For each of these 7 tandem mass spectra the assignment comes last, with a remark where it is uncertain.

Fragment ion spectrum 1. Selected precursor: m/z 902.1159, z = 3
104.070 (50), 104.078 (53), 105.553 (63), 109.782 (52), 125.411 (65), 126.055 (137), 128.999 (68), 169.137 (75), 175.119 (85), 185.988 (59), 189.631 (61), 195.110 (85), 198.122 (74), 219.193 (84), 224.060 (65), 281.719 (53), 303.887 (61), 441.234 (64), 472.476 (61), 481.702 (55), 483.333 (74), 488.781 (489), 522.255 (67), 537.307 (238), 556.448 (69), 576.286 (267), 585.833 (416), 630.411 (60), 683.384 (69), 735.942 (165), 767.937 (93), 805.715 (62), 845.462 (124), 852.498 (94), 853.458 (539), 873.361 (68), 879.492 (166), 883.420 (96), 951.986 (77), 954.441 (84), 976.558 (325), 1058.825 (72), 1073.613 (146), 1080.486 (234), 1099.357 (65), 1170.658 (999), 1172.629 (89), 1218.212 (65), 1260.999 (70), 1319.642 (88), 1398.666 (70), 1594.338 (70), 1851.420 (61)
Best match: (+304.21)-TM(+15.99)TNDAGS(+79.97)VASVPPPPVISGGPPR, leaning, 70% / (+304.21)-TM(+15.99)TNDAGSVAS(+79.97)VPPPPVISGGPPR, doubtful, 15%
These differ only in where the modification sits.
Neutral mass: 2703.326 Da
Annotation, assuming the first:
| m/z | ion |
|---|---|
| 175.119 | y1 |
| 488.781 | y10²⁺ |
| 537.307 | y11²⁺ |
| 585.833 | y12²⁺ |
| 683.384 | y7 |
| 879.492 | y9 |
| 883.420 | b5 |
| 954.441 | b6 |
| 976.558 | y10 |
| 1073.613 | y11 |
| 1080.486 | b8-H3PO4 |
| 1170.658 | y12 |

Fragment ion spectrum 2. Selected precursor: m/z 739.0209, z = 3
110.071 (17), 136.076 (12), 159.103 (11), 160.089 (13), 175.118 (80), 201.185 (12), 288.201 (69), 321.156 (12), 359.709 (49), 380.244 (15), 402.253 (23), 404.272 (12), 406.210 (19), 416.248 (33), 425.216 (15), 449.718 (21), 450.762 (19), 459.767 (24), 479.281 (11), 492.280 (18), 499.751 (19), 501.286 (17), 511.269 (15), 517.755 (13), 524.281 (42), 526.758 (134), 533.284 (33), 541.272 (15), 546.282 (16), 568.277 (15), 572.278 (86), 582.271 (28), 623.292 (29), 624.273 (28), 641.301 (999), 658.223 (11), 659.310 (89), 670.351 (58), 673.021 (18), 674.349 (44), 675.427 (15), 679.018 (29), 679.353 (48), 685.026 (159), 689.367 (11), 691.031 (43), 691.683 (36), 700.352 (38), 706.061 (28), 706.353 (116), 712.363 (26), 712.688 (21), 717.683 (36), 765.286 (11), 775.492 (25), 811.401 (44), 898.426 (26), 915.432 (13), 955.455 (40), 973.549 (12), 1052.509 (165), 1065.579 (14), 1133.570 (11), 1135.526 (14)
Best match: (+304.21)-RSTS(+79.97)LSM(+15.99)PGSHQEELR, tentative, 45% / (+304.21)-RS(+79.97)TSLSM(+15.99)PGSHQEELR, doubtful, 35% / (+304.21)-RST(+79.97)SLSM(+15.99)PGSHQEELR, doubtful, 15%
These differ only in where the modification sits.
Neutral mass: 2214.041 Da
Annotation, assuming the first:
| m/z | ion |
|---|---|
| 110.071 | H immonium |
| 175.118 | y1 |
| 288.201 | y2 |
| 359.709 | b4-H3PO4²⁺ |
| 406.210 | y6²⁺ |
| 416.248 | b5-H3PO4²⁺ |
| 449.718 | y7²⁺ |
| 459.767 | b6-H3PO4²⁺ |
| 499.751 | b6-H2O²⁺ |
| 517.755 | y9-H2O²⁺ |
| 526.758 | y9²⁺ |
| 533.284 | b7-H3PO4²⁺ |
| 546.282 | y4 |
| 582.271 | b7²⁺ |
| 659.310 | b9²⁺ |
| 674.349 | y5 |
| 706.353 | parent-H3PO4³⁺ |
| 717.683 | parent-CH4SO³⁺ |
| 811.401 | y6 |
| 898.426 | y7 |
| 915.432 | b14-H3PO4²⁺ |
| 955.455 | y8 |
| 1052.509 | y9 |

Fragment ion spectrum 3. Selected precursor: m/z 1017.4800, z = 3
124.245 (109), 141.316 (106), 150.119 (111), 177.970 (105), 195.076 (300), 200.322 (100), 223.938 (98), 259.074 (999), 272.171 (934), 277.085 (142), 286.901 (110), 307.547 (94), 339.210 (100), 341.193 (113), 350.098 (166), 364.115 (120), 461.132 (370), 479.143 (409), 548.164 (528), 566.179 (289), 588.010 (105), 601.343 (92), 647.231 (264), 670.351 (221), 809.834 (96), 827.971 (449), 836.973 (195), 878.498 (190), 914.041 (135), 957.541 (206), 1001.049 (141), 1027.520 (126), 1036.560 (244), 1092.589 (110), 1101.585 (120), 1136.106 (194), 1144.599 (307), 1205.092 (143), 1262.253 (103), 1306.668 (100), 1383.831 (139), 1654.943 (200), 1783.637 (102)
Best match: (+42.01)-SM(+15.99)SDSVSEASSATPLQVK(+304.21)DESIS(+79.97)PR, fairly confident, 95%
Mods: acetylation on the N-terminus, oxidation on M2, an iTRAQ 8-plex tag on K18 and phosphorylation on S23
Chemical formula: C115[13C]7H205N33[15N]O52PS
Backbone bonds with an ion: 5 of 24
Neutral mass: 3049.418 Da
Annotation:
| m/z | ion |
|---|---|
| 259.074 | b2-H2O |
| 272.171 | y2 |
| 277.085 | b2 |
| 341.193 | y3-H3PO4 |
| 350.098 | int M(+15.99)SD |
| 364.115 | b3 |
| 461.132 | b4-H2O |
| 479.143 | b4 |
| 548.164 | b5-H2O |
| 566.179 | b5 |
| 647.231 | b6-H2O |
| 670.351 | y6-H3PO4 |
| 827.971 | y12-H3PO4²⁺ |
| 878.498 | y13-H3PO4²⁺ |
| 957.541 | y15-H3PO4²⁺ |
| 1001.049 | y16-H3PO4²⁺ |
| 1036.560 | y17-H3PO4²⁺ |
| 1144.599 | y19-H3PO4²⁺ |
| 1654.943 | y12-H3PO4 |

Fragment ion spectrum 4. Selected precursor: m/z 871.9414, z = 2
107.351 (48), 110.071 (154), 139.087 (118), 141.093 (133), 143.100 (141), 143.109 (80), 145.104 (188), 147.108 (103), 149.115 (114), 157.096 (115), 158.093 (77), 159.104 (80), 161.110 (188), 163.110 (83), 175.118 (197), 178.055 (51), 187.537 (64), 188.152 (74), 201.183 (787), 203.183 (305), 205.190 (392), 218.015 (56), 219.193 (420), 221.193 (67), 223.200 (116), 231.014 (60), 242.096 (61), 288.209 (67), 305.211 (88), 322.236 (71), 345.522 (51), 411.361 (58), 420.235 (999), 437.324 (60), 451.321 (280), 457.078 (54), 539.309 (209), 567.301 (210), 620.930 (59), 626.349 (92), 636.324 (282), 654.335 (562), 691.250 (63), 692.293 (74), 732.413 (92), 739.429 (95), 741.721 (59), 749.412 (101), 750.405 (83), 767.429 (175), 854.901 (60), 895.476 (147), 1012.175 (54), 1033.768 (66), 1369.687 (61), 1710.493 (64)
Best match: (+304.21)-DFSIQT(+79.97)SEK(+304.21), tentative, 50% / (+304.21)-DFSIQTS(+79.97)EK(+304.21), tentative, 50%
These differ only in where the modification sits.
Neutral mass: 1741.868 Da
Annotation, assuming the first:
| m/z | ion |
|---|---|
| 305.211 | tag ion |
| 420.235 | b1 |
| 451.321 | y1 |
| 539.309 | a2 |
| 567.301 | b2 |
| 626.349 | a3 |
| 636.324 | b3-H2O |
| 654.335 | b3 |
| 739.429 | a4 |
| 749.412 | b4-H2O |
| 767.429 | b4 |
| 895.476 | b5 |

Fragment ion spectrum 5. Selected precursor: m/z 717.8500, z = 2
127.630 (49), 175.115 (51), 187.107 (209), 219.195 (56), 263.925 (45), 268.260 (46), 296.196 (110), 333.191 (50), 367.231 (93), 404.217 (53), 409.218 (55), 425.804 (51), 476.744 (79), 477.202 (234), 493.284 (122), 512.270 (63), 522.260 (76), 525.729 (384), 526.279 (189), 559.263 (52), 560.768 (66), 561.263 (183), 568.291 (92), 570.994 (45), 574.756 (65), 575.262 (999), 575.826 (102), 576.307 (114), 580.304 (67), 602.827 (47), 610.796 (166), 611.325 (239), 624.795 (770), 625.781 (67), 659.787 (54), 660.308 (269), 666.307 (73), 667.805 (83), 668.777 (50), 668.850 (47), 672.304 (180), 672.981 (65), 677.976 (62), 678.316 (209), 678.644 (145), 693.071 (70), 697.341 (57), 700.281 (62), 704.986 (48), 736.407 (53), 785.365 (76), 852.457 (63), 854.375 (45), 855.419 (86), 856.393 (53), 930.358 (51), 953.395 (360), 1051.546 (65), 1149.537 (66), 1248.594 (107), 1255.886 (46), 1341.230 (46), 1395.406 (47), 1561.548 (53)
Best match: (+304.21)-SHS(+79.97)DAAPVVAP, fairly confident, 85% / (+304.21)-S(+79.97)HSDAAPVVAP, doubtful, 15%
These differ only in where the modification sits.
Mods: an iTRAQ 8-plex tag on the N-terminus and phosphorylation on S3
Chemical formula: C52[13C]7H96N16[15N]O22P
Backbone bonds with an ion: 5 of 10
Neutral mass: 1433.685 Da
Annotation, assuming the first:
| m/z | ion |
|---|---|
| 187.107 | y2 |
| 296.196 | int PVV |
| 367.231 | y4-H2O |
| 476.744 | b7-H3PO4²⁺ |
| 477.202 | b6²⁺ |
| 525.729 | b7²⁺ |
| 526.279 | b8-H3PO4²⁺ |
| 575.262 | b8²⁺ |
| 611.325 | b10-H3PO4²⁺ |
| 624.795 | b9²⁺ |
| 660.308 | b10²⁺ |
| 668.850 | parent-H3PO4²⁺ |
| 855.419 | b6-H3PO4 |
| 953.395 | b6 |
| 1051.546 | b8-H3PO4 |
| 1248.594 | b9 |

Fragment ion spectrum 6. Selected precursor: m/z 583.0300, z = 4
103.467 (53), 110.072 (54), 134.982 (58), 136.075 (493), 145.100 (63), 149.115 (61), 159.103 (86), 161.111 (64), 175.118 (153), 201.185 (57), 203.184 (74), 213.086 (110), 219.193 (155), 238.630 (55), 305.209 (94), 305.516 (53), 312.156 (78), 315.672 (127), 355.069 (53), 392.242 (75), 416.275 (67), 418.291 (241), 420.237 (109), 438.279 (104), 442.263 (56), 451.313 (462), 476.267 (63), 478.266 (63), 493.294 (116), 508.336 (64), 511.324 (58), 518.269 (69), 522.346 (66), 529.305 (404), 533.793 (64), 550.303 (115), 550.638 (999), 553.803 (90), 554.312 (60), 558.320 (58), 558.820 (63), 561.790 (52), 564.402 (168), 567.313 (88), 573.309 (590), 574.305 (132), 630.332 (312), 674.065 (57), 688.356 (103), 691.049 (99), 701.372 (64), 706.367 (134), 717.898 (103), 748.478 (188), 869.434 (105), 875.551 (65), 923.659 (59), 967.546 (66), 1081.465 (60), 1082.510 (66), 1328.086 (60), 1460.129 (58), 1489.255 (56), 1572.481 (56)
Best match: (+304.21)-STVTGQGSTYVY(+79.97)APGPGFR, tentative, 45% / (+304.21)-STVTGQGSTY(+79.97)VYAPGPGFR, doubtful, 30% / (+304.21)-STVT(+79.97)GQGSTYVYAPGPGFR, doubtful, 10% / (+304.21)-STVTGQGS(+79.97)TYVYAPGPGFR, doubtful, 5%
These differ only in where the modification sits.
Neutral mass: 2328.091 Da
Annotation, assuming the first:
| m/z | ion |
|---|---|
| 136.075 | Y immonium |
| 175.118 | y1 |
| 238.630 | y4²⁺ |
| 305.209 | tag ion |
| 315.672 | y6²⁺ |
| 392.242 | b1 |
| 476.267 | y4 |
| 493.294 | b2 |
| 630.332 | y6 |
| 701.372 | y7 |

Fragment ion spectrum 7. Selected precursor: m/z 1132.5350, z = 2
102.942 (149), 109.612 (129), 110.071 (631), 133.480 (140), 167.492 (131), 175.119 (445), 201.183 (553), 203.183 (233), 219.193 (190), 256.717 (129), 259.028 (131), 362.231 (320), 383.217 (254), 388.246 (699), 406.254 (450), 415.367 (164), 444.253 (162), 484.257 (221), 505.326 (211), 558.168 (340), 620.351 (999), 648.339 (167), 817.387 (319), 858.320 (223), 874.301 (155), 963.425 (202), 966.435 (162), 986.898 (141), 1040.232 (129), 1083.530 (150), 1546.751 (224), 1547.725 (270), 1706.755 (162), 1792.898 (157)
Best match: (+304.21)-TVDLSGETLETYS(+79.97)THAR, tentative, 50% / (+304.21)-TVDLSGETLET(+79.97)YSTHAR, doubtful, 20% / (+304.21)-TVDLS(+79.97)GETLETYSTHAR, doubtful, 10% / (+304.21)-TVDLSGETLETYST(+79.97)HAR, doubtful, 5%
These differ only in where the modification sits.
Neutral mass: 2263.055 Da
Annotation, assuming the first:
| m/z | ion |
|---|---|
| 110.071 | H immonium |
| 175.119 | y1 |
| 383.217 | y3 |
| 406.254 | b1 |
| 484.257 | y4 |
| 505.326 | b2 |
| 620.351 | b3 |
| 817.387 | y7-H3PO4 |
| 1083.530 | parent-H3PO4²⁺ |
| 1546.751 | y14-H3PO4 |

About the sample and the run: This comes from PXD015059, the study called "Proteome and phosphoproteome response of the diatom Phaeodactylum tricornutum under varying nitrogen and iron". Biological source: Phaeodactylum tricornutum. Proteins were proteolysed with trypsin. Mass spectrometer used: LTQ Orbitrap Velos.